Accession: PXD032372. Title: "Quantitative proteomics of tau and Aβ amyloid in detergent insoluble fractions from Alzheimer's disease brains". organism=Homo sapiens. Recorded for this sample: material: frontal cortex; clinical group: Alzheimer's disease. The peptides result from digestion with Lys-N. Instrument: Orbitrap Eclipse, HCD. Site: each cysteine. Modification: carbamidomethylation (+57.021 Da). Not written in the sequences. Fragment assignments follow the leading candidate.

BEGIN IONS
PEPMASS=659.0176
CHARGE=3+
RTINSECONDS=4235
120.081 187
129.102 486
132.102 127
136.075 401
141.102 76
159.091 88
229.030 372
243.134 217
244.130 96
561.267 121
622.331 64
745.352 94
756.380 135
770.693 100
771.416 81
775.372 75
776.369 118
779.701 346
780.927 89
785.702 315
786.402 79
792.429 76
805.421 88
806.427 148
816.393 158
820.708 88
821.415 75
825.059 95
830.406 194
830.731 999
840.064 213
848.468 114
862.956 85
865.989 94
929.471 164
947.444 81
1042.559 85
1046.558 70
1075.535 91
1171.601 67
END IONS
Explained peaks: y1 = 132.102; y2-18 = 243.134; b5 = 561.267; b7 = 745.352; b8 = 816.393; b9 = 929.471; b10 = 1042.559; y9 = 1046.558; b11 = 1171.601
Rank 1: KAMTEPSALIEKSSIQEL 90%
Chemical formula: C85H147N21O30S
Calculated monoisotopic mass: 1974.0343 Da
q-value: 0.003
From protein: Microtubule-associated protein 2 (MAP2, P11137)
Residues: 519-536
Species: Homo sapiens
Measured neutral mass: 1974.031 Da